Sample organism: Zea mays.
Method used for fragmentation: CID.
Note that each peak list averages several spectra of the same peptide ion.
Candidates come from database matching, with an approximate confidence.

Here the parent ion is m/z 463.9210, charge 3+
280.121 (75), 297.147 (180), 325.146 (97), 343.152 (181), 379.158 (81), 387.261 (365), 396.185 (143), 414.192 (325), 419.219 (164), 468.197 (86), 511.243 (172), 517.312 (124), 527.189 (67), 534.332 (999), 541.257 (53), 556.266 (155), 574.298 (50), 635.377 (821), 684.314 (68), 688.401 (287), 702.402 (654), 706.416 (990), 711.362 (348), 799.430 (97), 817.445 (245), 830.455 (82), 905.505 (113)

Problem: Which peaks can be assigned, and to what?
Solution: 325.15 (b3-H2O), 343.15 (b3), 387.26 (y3), 396.19 (b4-H2O), 414.19 (b4), 419.22 (int. ATFV), 468.20 (b5-NH3), 517.31 (y4-NH3), 534.33 (y4), 556.27 (b6), 635.38 (y5), 684.31 (b7), 688.40 (y6-H2O), 706.42 (y6), 817.45 (y7-NH3), 905.51 (y8)

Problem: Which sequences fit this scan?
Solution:
- ENVAAAQATFVIR (0.99)